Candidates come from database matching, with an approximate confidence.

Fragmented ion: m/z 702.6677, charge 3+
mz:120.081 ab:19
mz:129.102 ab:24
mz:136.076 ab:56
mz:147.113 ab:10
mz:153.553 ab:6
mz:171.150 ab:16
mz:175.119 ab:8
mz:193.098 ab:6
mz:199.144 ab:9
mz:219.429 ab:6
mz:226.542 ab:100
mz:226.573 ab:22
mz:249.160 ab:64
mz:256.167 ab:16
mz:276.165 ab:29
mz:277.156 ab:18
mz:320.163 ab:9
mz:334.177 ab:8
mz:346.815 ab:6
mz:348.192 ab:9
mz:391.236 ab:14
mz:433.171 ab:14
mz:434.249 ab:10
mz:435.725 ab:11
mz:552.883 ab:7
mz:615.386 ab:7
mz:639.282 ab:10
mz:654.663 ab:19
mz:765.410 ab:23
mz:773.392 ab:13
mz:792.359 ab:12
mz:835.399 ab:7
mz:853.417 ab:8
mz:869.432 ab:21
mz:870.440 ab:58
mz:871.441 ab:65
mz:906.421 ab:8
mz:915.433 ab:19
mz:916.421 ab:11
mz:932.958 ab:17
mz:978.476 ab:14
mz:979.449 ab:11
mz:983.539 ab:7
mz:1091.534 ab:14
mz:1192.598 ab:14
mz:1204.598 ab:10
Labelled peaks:
175.119,y1 +R
276.165,y2 +T
792.359,y6
978.476,y8 +SV
1091.534,y9 +I
1192.598,y10 +T
915.433,y17^2
277.156,b2 +YI
348.192,b3 +A
906.421,y17-H2O^2
249.160,a2
256.167,IAA internal
136.076,Imm-Y
Proposed sequence: YIAAGGEDHTISVWNTDTR [very likely, 90%]
Monoisotopic mass: 2104.9814 Da
Cleavages seen: 8 of 18
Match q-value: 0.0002
From protein: Uncharacterized protein (FOMPIDRAFT_54144, S8FCH9)
Protein positions: 521-539
Measured neutral mass: 2104.981 Da

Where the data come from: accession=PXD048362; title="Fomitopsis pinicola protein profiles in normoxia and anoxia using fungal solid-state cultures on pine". Derived from Fomitopsis pinicola. Protease used: trypsin. Which instrument? Orbitrap Exploris 480.